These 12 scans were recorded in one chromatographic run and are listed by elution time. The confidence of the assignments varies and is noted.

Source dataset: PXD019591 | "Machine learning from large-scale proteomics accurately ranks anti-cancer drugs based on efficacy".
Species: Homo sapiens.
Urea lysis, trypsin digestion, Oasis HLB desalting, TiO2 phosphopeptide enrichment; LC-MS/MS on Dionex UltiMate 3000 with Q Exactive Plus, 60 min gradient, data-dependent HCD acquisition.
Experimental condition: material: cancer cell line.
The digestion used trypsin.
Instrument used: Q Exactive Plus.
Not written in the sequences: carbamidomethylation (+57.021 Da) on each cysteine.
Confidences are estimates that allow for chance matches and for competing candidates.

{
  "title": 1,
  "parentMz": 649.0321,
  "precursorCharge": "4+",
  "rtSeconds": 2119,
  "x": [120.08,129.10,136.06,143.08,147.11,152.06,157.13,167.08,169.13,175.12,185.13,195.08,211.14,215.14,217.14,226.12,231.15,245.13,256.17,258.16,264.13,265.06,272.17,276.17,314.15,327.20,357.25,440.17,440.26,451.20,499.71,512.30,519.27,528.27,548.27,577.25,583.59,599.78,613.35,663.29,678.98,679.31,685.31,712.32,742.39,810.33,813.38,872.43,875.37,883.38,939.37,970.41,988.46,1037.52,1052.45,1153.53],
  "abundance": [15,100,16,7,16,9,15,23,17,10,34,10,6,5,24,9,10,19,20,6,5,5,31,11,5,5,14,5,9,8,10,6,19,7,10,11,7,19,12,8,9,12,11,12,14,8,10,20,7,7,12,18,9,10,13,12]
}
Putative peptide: KFPSPPHSSNGHS[+79.9663]PQDTSTS[+79.9663]PIK
How sure: outside chance
Next best: KFPS[+79.9663]PPHSSNGHSPQDTSTS[+79.9663]PIK, outside chance; KFPSPPHSSNGHS[+79.9663]PQDTS[+79.9663]TSPIK, outside chance; KFPSPPHS[+79.9663]SNGHSPQDTSTS[+79.9663]PIK, outside chance
Too few site-determining ions to place the modification firmly.
Fragment annotation for the first candidate:
m/z 120.08: immonium F
m/z 129.10: y1-18
m/z 147.11: y1
m/z 258.16: b2-18
m/z 276.17: b2
m/z 357.25: y3
m/z 528.27: y10-98^2
m/z 577.25: y10^2
m/z 712.32: y6
m/z 813.38: y7
m/z 1153.53: y10

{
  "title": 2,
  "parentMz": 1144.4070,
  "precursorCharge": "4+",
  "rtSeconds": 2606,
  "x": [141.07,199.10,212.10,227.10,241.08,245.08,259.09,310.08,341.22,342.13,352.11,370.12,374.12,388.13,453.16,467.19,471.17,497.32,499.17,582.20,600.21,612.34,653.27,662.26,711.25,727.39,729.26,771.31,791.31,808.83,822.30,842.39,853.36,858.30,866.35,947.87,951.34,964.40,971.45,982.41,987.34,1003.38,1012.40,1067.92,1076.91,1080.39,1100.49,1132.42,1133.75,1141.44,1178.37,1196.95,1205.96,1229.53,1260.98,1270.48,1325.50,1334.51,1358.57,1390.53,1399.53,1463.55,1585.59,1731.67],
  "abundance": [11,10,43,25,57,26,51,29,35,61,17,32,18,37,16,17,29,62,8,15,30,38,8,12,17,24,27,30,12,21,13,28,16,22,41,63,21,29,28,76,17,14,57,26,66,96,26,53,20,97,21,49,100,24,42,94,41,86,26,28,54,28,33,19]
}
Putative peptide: S[+79.9663]AAGS[+79.9663]EKEEEPEDEEEEEEEEEYDEEEEEEDDDRPPK
How sure: secure
Theoretical neutral mass: 4573.6022 Da
Bond coverage: 19 of 36
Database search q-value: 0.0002
Fragment annotation:
m/z 141.07: b2-98
m/z 212.10: b3-98
m/z 227.10: internal EP
m/z 241.08: internal EE-18
m/z 245.08: internal ED
m/z 259.09: internal EE
m/z 310.08: b3
m/z 341.22: y3
m/z 342.13: internal PED
m/z 370.12: internal EEE-18
m/z 374.12: internal EDE
m/z 388.13: internal EEE
m/z 471.17: internal EPED
m/z 497.32: y4
m/z 600.21: internal PEDEE
m/z 612.34: y5
m/z 711.25: b13-98^2
m/z 729.26: internal PEDEEE
m/z 808.83: y13^2
m/z 822.30: b8-98
m/z 842.39: y7
m/z 866.35: y14^2
m/z 947.87: y15^2
m/z 951.34: b9-98
m/z 971.45: y8
m/z 1003.38: y16-18^2
m/z 1012.40: y16^2
m/z 1067.92: y17-18^2
m/z 1076.91: y17^2
m/z 1080.39: b10-98
m/z 1100.49: y9
m/z 1132.42: y18-18^2
m/z 1141.44: y18^2
m/z 1178.37: b10
m/z 1196.95: y19-18^2
m/z 1205.96: y19^2
m/z 1229.53: y10
m/z 1270.48: y20^2
m/z 1358.57: y11
m/z 1390.53: y22-18^2
m/z 1399.53: y22^2
m/z 1731.67: y14

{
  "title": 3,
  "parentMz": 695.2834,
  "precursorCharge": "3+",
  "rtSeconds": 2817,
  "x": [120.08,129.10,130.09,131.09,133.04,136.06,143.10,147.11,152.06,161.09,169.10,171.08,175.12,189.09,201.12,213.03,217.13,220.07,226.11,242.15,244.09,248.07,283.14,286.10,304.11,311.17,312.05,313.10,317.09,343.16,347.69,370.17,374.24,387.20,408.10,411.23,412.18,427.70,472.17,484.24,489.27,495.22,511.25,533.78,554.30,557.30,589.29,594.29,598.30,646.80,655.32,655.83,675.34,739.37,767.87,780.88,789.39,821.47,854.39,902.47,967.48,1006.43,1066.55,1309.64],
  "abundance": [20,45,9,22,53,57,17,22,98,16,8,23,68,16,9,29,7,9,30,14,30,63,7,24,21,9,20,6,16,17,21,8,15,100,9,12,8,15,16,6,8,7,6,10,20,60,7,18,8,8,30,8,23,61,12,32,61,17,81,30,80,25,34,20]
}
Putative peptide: SCCTS[+79.9663]VNEVICHGIPDR
How sure: probable
Next best: SCCT[+79.9663]SVNEVICHGIPDR, outside chance
Too few site-determining ions to place the modification firmly.
Theoretical neutral mass: 2082.8322 Da
Bond coverage: 11 of 16
Fragment annotation for the first candidate:
m/z 133.04: immonium C(cam)
m/z 175.12: y1
m/z 220.07: a2
m/z 244.09: internal NE
m/z 248.07: b2
m/z 343.16: internal VNE
m/z 347.69: y6^2
m/z 370.17: y3-17
m/z 387.20: y3
m/z 408.10: b3
m/z 427.70: y7^2
m/z 484.24: y8^2
m/z 533.78: y9^2
m/z 557.30: y5
m/z 589.29: y10-18^2
m/z 598.30: y10^2
m/z 646.80: y11-17^2
m/z 655.32: y11^2
m/z 739.37: y13-98^2
m/z 854.39: y7
m/z 967.48: y8
m/z 1066.55: y9
m/z 1309.64: y11

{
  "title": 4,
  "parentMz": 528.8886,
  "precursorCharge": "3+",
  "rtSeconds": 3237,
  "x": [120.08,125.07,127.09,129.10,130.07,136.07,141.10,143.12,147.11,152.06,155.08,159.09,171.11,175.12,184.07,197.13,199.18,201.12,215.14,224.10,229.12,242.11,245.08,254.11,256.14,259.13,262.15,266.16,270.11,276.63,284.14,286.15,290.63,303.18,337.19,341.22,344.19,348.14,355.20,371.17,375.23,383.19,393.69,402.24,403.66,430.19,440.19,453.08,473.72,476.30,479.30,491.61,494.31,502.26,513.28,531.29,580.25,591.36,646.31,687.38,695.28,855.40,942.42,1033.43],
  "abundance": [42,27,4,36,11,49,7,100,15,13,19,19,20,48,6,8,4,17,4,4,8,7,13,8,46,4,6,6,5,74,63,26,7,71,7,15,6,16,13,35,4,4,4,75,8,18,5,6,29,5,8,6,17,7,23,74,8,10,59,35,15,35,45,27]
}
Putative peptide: GLPWSCS[+79.9663]ADEVQR
How sure: favoured
Next best: GLPWS[+79.9663]CSADEVQR, outside chance
Too few site-determining ions to place the modification firmly.
Fragment annotation for the first candidate:
m/z 143.12: a2
m/z 171.11: b2
m/z 175.12: y1
m/z 286.15: y2-17
m/z 303.18: y2
m/z 371.17: internal PWS
m/z 393.69: y7-98^2
m/z 402.24: y3
m/z 513.28: y4-18
m/z 531.29: y4
m/z 646.31: y5
m/z 1033.43: y9-98

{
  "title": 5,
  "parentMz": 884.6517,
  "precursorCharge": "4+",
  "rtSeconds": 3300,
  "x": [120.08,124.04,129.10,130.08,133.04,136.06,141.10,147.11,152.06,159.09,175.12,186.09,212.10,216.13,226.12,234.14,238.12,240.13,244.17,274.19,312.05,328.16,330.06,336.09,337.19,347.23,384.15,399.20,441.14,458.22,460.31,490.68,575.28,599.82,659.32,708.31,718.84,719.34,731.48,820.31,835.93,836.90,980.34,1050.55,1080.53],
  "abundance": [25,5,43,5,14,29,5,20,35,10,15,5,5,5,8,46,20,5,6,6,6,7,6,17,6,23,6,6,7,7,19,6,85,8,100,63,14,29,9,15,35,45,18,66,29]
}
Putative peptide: KEAESCDCLQGFQLTHSLGGGTGS[+79.9663]GM[+15.9949]GTLLISK
How sure: outside chance
Next best: KEAESCDCLQGFQLTHS[+79.9663]LGGGTGSGM[+15.9949]GTLLISK, outside chance; KEAESCDCLQGFQLTHSLGGGT[+79.9663]GSGM[+15.9949]GTLLISK, outside chance; KEAESCDCLQGFQLTHSLGGGTGSGM[+15.9949]GT[+79.9663]LLISK, outside chance
Too few site-determining ions to place the modification firmly.
Fragment annotation for the first candidate:
m/z 120.08: immonium F
m/z 129.10: y1-18
m/z 133.04: immonium C(cam)
m/z 147.11: y1
m/z 216.13: y2-18
m/z 234.14: y2
m/z 240.13: b2-18
m/z 347.23: y3
m/z 458.22: b4
m/z 460.31: y4
m/z 490.68: b8^2
m/z 820.31: b7
m/z 835.93: y18-98^2
m/z 980.34: b8

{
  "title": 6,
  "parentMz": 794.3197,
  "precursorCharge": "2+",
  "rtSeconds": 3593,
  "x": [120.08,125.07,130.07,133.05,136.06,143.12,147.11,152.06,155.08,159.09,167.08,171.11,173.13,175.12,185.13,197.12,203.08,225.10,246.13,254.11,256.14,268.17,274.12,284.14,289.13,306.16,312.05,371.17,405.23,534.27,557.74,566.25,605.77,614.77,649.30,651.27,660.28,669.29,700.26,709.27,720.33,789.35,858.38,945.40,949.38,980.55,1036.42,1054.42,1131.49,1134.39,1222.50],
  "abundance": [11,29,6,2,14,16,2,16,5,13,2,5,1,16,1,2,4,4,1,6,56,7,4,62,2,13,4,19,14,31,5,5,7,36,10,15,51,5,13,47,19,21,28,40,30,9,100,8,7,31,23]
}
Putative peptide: GLPWSCS[+79.9663]ADEVMR
How sure: secure
Theoretical neutral mass: 1586.6259 Da
Bond coverage: 9 of 12
Fragment annotation:
m/z 143.12: a2
m/z 159.09: immonium W
m/z 171.11: b2
m/z 175.12: y1
m/z 246.13: internal WS-28
m/z 256.14: internal PW-28
m/z 268.17: b3
m/z 274.12: internal WS
m/z 284.14: internal PW
m/z 289.13: y2-17
m/z 306.16: y2
m/z 371.17: internal PWS
m/z 405.23: y3
m/z 534.27: y4
m/z 649.30: y5
m/z 660.28: y11-98^2
m/z 700.26: y11-18^2
m/z 709.27: y11^2
m/z 720.33: y6
m/z 789.35: y7-98
m/z 949.38: y8-98
m/z 1036.42: y9-98
m/z 1134.39: y9
m/z 1222.50: y10-98

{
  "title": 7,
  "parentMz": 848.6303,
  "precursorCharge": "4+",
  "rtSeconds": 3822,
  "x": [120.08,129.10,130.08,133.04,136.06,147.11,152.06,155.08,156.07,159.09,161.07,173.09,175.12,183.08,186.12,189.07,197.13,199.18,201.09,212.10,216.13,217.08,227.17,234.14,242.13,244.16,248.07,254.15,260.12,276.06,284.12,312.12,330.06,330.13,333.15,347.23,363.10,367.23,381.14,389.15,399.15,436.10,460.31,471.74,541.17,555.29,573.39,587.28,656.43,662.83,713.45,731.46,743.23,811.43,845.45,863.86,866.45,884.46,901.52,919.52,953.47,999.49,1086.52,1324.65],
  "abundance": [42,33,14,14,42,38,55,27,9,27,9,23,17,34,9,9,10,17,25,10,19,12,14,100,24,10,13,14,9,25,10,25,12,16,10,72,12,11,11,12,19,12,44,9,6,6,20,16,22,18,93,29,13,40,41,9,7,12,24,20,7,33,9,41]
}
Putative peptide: EAESCDCLQGFQLTHSLGGGTGSGMGT[+79.9663]LLISK
How sure: uncertain
Next best: EAESCDCLQGFQLTHSLGGGTGSGMGT[+79.9663]LLLSK, outside chance
I/L variants: identical fragment masses.
Fragment annotation for the first candidate:
m/z 120.08: immonium F
m/z 129.10: y1-18
m/z 147.11: y1
m/z 161.07: internal GM-28
m/z 173.09: a2
m/z 183.08: b2-18
m/z 189.07: internal GM
m/z 199.18: internal LL-28
m/z 201.09: b2
m/z 216.13: y2-18
m/z 217.08: internal ES
m/z 227.17: internal LL
m/z 234.14: y2
m/z 248.07: internal SC
m/z 276.06: internal CD
m/z 312.12: b3-18
m/z 330.13: b3
m/z 333.15: internal QGF
m/z 347.23: y3
m/z 363.10: internal SCD
m/z 389.15: internal DCL
m/z 399.15: b4-18
m/z 436.10: internal CDC
m/z 460.31: y4
m/z 471.74: y8^2
m/z 573.39: y5
m/z 656.43: y6-98
m/z 713.45: y7-98
m/z 811.43: y7
m/z 901.52: y9-98
m/z 999.49: y9
m/z 1086.52: y10

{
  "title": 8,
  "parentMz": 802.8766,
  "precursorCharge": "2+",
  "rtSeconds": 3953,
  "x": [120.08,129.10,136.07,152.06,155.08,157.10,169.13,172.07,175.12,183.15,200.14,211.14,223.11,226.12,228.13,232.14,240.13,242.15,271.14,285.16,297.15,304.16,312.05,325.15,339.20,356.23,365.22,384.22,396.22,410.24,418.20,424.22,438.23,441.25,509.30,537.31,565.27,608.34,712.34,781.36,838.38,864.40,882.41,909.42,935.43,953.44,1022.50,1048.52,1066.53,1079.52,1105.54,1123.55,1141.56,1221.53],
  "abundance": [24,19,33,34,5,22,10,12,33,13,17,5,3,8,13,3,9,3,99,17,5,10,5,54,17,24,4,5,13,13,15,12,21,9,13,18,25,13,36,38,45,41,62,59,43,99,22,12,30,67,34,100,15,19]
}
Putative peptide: VGNLGLATS[+79.9663]FFNER
How sure: probable
Theoretical neutral mass: 1603.7396 Da
Bond coverage: 9 of 13
Fragment annotation:
m/z 120.08: immonium F
m/z 129.10: a2
m/z 157.10: b2
m/z 172.07: internal GN
m/z 175.12: y1
m/z 200.14: internal NL-28
m/z 228.13: internal NL
m/z 242.15: internal GLA
m/z 271.14: b3
m/z 285.16: internal GNL
m/z 304.16: y2
m/z 356.23: a4
m/z 384.22: b4
m/z 418.20: y3
m/z 424.22: b5-17
m/z 441.25: b5
m/z 537.31: b6-17
m/z 565.27: y4
m/z 608.34: b7-17
m/z 712.34: y5
m/z 781.36: y6-98
m/z 882.41: y7-98
m/z 953.44: y8-98
m/z 1066.53: y9-98
m/z 1123.55: y10-98
m/z 1221.53: y10

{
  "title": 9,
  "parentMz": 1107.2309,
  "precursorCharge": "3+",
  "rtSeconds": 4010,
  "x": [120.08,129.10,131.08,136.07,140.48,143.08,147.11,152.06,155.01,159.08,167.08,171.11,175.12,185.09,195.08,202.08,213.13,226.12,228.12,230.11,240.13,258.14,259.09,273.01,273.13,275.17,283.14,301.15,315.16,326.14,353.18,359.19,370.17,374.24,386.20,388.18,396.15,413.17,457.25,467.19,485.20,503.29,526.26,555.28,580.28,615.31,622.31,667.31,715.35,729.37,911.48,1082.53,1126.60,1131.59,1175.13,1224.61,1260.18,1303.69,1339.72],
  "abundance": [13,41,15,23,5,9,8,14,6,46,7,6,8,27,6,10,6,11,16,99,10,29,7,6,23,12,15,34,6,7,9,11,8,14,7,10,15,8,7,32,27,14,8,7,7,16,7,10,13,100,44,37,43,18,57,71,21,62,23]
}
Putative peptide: SAAASNLSGLSLQEAQQILNVSKLS[+79.9663]PEEVQK
How sure: probable
Theoretical neutral mass: 3318.6708 Da
Bond coverage: 11 of 30
Fragment annotation:
m/z 129.10: y1-18
m/z 131.08: a2
m/z 143.08: internal AA
m/z 147.11: y1
m/z 159.08: b2
m/z 171.11: internal GL
m/z 202.08: internal SN
m/z 230.11: b3
m/z 258.14: y2-17
m/z 259.09: internal EE
m/z 275.17: y2
m/z 283.14: b4-18
m/z 301.15: b4
m/z 315.16: internal SNL
m/z 370.17: b5-18
m/z 374.24: y3
m/z 386.20: internal ASNL
m/z 388.18: b5
m/z 485.20: b6-17
m/z 503.29: y4
m/z 615.31: b7
m/z 729.37: y6
m/z 911.48: y8-98
m/z 1126.60: y10-98
m/z 1224.61: y21^2
m/z 1339.72: y12-98

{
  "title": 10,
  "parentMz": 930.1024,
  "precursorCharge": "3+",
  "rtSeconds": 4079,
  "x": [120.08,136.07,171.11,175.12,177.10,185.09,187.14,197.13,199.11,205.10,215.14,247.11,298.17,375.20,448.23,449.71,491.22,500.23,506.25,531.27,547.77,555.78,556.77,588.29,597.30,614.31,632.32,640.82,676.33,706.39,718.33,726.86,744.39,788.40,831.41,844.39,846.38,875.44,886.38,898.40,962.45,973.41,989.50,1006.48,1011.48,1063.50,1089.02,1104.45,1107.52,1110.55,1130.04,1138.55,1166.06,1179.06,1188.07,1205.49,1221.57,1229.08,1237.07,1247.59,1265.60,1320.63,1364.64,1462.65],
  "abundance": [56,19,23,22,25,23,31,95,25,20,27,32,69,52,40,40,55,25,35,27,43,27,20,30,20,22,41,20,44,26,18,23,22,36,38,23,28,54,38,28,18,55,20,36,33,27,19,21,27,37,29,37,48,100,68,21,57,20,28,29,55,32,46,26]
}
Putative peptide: LTTPTYGDLNHLVSATMSGVTT[+79.9663]CLR
How sure: probable
Next best: LTTPTYGDLNHLVSATMSGVT[+79.9663]TCLR, outside chance
Too few site-determining ions to place the modification firmly.
Theoretical neutral mass: 2787.2973 Da
Bond coverage: 9 of 24
Fragment annotation for the first candidate:
m/z 175.12: y1
m/z 187.14: a2
m/z 197.13: b2-18
m/z 215.14: b2
m/z 298.17: b3-18
m/z 448.23: y3
m/z 531.27: y4-98
m/z 632.32: y5-98
m/z 788.40: y7-98
m/z 875.44: y8-98
m/z 886.38: y7
m/z 973.41: y8
m/z 1006.48: y9-98
m/z 1089.02: y20-98^2
m/z 1104.45: y9
m/z 1107.52: y10-98
m/z 1188.07: y22-98^2
m/z 1205.49: y10
m/z 1237.07: y22^2
m/z 1265.60: y12-98
m/z 1364.64: y13-98
m/z 1462.65: y13

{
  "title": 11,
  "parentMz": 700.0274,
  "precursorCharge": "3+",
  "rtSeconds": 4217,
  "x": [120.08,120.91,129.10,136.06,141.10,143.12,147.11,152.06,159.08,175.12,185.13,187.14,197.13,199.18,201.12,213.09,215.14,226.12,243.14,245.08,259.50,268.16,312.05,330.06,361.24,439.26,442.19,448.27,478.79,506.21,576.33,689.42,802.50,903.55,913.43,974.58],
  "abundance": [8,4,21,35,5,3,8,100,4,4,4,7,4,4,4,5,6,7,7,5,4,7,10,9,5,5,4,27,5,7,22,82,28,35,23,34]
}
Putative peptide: NKT[+79.9663]LTEDEIATILQSTLK
How sure: favoured
Next best: NKTLT[+79.9663]EDEIATILQSTLK, outside chance
Too few site-determining ions to place the modification firmly.
Fragment annotation for the first candidate:
m/z 129.10: y1-18
m/z 147.11: y1
m/z 185.13: internal IA
m/z 187.14: internal LT-28
m/z 197.13: internal LT-18
m/z 215.14: internal LT
m/z 226.12: b2-17
m/z 243.14: b2
m/z 245.08: internal ED
m/z 361.24: y3
m/z 439.26: b4-98
m/z 448.27: y4
m/z 478.79: y9-18^2
m/z 506.21: b8^2
m/z 576.33: y5
m/z 689.42: y6
m/z 802.50: y7
m/z 903.55: y8
m/z 913.43: b8-98
m/z 974.58: y9

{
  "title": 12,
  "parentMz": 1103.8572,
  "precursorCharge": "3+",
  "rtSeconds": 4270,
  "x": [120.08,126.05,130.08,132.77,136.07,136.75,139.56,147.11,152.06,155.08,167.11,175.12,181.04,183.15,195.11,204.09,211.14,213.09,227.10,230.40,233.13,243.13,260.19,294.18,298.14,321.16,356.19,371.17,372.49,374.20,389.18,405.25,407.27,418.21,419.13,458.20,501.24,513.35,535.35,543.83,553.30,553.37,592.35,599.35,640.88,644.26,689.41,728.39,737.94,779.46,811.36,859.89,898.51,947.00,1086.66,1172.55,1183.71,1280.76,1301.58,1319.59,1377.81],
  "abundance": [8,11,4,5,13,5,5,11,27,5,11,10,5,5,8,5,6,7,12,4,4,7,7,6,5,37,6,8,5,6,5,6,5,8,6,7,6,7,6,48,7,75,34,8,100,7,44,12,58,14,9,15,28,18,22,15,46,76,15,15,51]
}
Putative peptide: YPLCS[+79.9663]ADAAVSTTPPGS[+79.9663]PPPPPPLPEPPVLK
How sure: outside chance
Next best: YPLCSADAAVS[+79.9663]TTPPGS[+79.9663]PPPPPPLPEPPVLK, outside chance; YPLCSADAAVSTT[+79.9663]PPGS[+79.9663]PPPPPPLPEPPVLK, outside chance; YPLCSADAAVST[+79.9663]TPPGS[+79.9663]PPPPPPLPEPPVLK, outside chance
Too few site-determining ions to place the modification firmly.
Fragment annotation for the first candidate:
m/z 130.08: y1-17
m/z 147.11: y1
m/z 155.08: internal PG
m/z 183.15: internal PL-28
m/z 195.11: internal PP
m/z 211.14: internal PL
m/z 227.10: internal PE
m/z 233.13: a2
m/z 260.19: y2
m/z 294.18: internal PPV
m/z 356.19: b3-18
m/z 371.17: internal PLC
m/z 374.20: b3
m/z 405.25: internal PPPL
m/z 407.27: internal PPVL
m/z 419.13: internal PPGS[+79.9663]
m/z 543.83: y10^2
m/z 553.37: y5
m/z 592.35: y11^2
m/z 599.35: internal PPPPPL
m/z 640.88: y12^2
m/z 689.41: y13^2
m/z 737.94: y14^2
m/z 779.46: y7
m/z 947.00: y18^2
m/z 1086.66: y10
m/z 1183.71: y11
m/z 1280.76: y12
m/z 1319.59: b13-98
m/z 1377.81: y13